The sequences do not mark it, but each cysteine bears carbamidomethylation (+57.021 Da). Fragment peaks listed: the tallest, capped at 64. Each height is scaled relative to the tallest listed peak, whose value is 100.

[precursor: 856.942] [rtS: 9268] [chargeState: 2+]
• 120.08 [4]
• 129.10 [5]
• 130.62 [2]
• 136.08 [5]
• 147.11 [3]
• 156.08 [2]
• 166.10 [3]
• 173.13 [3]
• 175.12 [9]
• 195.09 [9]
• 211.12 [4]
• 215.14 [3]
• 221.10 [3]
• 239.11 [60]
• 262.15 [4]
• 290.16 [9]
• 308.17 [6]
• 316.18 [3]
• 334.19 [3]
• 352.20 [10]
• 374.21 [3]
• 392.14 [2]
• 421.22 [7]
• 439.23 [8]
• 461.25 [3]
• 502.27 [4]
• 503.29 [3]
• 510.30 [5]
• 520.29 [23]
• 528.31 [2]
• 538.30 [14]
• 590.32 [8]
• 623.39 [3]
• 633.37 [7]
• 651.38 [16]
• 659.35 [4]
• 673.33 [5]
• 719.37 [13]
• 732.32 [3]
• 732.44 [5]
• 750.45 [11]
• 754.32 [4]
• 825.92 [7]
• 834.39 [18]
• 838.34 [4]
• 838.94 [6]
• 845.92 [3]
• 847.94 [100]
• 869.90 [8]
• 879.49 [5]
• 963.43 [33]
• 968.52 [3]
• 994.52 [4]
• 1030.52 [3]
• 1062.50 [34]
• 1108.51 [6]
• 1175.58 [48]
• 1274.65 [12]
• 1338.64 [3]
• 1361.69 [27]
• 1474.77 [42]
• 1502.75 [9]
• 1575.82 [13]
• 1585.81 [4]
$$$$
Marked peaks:
* 175.12 = y1
* 262.15 = y2
* 503.29 = y5
* 590.32 = y6
* 719.37 = y7
* 834.39 = y8
* 963.43 = y9
* 1062.50 = y10
* 1175.58 = y11
* 1274.65 = y12
* 1361.69 = y13
* 1474.77 = y14
* 1575.82 = y15
* 239.11 = b2
* 352.20 = b3
* 439.23 = b4
* 538.30 = b5
* 651.38 = b6
* 750.45 = b7
* 879.49 = b8
* 994.52 = b9
* 1338.64 = b13
* 221.10 = b2-H2O
* 334.19 = b3-H2O
* 421.22 = b4-H2O
* 520.29 = b5-H2O
* 633.37 = b6-H2O
* 732.44 = b7-H2O
* 211.12 = a2
* 510.30 = a5
* 623.39 = a6
* 847.94 = precursor-H2O 2+
* 215.14 = internal-TL
Best hit: HTLSVLVEDESGALSR
Probability: 0.99
Mods: none
Intensity explained: 80%
Bonds covered: 14 of 15
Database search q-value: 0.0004
Measured neutral mass: 1711.869 Da
Residues the ladder does not order: G12-A13

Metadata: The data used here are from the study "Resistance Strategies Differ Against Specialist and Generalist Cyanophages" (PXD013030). Experimental condition: organism: Synechococcus; treatment: cyanophage infection. Protease used: trypsin. Fragment spectra were generated by HCD and measured on Q Exactive.